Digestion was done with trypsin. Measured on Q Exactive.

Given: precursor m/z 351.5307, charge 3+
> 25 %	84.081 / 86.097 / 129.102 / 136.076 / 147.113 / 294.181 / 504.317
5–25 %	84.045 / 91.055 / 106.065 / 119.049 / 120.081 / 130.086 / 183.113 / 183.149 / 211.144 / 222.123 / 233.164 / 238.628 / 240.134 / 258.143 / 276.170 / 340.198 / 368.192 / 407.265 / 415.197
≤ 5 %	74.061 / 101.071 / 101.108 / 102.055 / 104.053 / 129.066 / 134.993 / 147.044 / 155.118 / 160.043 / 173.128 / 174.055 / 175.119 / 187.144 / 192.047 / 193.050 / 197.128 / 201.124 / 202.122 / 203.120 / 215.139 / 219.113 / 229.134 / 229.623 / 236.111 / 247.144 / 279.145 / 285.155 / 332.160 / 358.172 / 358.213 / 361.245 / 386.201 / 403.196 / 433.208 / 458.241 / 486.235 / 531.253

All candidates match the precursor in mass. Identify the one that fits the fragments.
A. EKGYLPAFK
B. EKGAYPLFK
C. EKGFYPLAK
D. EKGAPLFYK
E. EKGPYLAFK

Answer: B
Ion matches (b and y): 5 for A, 7 for B, 3 for C, 4 for D and 5 for E.

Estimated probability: 99%
Labelled peaks:
  136.076 Imm-Y
  84.081 Imm-K-NH3
  129.102 y(1)-H2O
  147.113 y(1)
  86.097 Imm-L/I
  294.181 y(2)
  504.317 y(4)
  120.081 Imm-F
  130.086 y(1)-NH3
  183.149 internal PL-CO
  211.144 internal PL
  368.192 b(4)-H2O
  407.265 y(3)
  240.134 b(2)-H2O
  84.045 Imm-E-H2O
  276.170 y(2)-H2O
  258.143 b(2)
  102.055 a(1)
  101.071 internal GA-CO
  129.066 internal GA
  358.213 internal PLF
  332.160 internal AYP
  386.201 b(4)
  101.108 Imm-K
  531.253 b(5)-H2O
  74.061 y(1) 2+